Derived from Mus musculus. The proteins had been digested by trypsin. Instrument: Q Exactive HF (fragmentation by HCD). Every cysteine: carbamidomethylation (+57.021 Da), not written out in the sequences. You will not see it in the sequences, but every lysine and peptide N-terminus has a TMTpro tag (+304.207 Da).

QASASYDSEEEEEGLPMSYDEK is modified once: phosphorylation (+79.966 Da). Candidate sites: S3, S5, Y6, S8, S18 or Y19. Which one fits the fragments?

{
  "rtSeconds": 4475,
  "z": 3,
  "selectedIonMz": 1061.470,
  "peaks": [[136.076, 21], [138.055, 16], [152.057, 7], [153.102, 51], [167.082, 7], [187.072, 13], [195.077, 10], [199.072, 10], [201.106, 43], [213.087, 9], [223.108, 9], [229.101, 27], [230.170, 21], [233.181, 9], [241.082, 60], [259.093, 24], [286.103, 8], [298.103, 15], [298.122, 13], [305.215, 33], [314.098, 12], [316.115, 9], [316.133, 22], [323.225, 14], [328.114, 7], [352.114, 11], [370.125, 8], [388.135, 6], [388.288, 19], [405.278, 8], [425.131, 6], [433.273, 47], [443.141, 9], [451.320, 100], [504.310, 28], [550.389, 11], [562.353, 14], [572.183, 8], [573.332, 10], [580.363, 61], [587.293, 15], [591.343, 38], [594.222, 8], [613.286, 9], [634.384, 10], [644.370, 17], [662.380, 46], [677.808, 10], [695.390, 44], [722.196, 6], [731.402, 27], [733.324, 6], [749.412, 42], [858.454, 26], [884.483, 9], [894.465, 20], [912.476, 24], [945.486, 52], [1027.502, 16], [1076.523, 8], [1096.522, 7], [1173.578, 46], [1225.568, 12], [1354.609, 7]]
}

For b6 at 912.476 and b7 at 1027.502, S8 gives a match and placement on Y6 gives none. Putting the modification on S8 matches b5 at 749.412, b6 at 912.476 and b7 at 1027.502; putting it on S5 does not. Supporting ion data: b3 at 591.343, b4 at 662.380 and b5 at 749.412. Fit: S8, not S3. QASASYDS[+79.9663]EEEEEGLPMSYDEK, with S8 as the site.

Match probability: 0.99
Assignments: y1 451.32 | y2 580.36 | y3 695.39 | y4 858.45 | y5 945.49 | y6 1076.52 | y7 1173.58 | y7++ 587.29 | b1 433.27 | b2 504.31 | b3 591.34 | b4 662.38 | b5 749.41 | b6 912.48 | b7 1027.50 | y2-H2O 562.35 | b3-H2O 573.33 | b4-H2O 644.37 | b5-H2O 731.40 | b6-H2O 894.47 | b8-H3PO4 1096.52 | b9-H3PO4 1225.57 | b10-H3PO4 1354.61 | a1 405.28 | a4 634.38 | a6 884.48 | EG internal 187.07 | PM-CO internal 201.11 | PM internal 229.10 | EE-H2O internal 241.08 | EE internal 259.09 | EEG-H2O internal 298.10 | PMS-H2O internal 298.12 | EEG internal 316.12 | PMS internal 316.13 | EEE-H2O internal 370.13 | EEE internal 388.14 | PMSYD internal 594.22 | immonium Y 136.08 | tag ion 305.22